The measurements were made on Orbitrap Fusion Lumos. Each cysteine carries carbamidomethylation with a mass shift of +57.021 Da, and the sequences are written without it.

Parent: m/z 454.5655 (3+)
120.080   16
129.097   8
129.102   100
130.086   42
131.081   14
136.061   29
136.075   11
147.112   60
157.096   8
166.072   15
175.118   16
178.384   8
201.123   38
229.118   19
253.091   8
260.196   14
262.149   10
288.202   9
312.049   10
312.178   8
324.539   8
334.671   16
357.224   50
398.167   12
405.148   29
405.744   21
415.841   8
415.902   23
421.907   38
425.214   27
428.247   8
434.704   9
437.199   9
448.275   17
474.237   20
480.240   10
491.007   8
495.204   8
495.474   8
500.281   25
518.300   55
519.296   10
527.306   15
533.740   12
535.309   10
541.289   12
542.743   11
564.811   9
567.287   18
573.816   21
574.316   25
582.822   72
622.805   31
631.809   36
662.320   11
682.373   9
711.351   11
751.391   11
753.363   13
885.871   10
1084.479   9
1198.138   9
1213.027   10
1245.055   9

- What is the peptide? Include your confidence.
  #1 VEKRS(ph)FSSTLK | very likely
#2 VEKRSFS(ph)STLK | long shot

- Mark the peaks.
  129.102 y1-18, 582.822 y10-98(2+), 147.112 y1, 130.086 y1-17, 421.907 precursor-98(3+), 201.123 a2, 631.809 y10(2+), 622.805 y10-18(2+), 229.118 b2, 567.287 y9(2+), 448.275 y4, 120.080 immonium F, 260.196 y2, 542.743 b9-18(2+), 751.391 y7-98, 535.309 y5, 682.373 y6, 1084.479 b9-18

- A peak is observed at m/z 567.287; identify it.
  The peak at m/z 567.287 is assigned to y9(2+), which represents the last 9 residues (KRSFSSTLK), charge 2+.

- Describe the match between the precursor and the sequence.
  The error is -0.4 ppm relative to the theoretical m/z of 454.5657.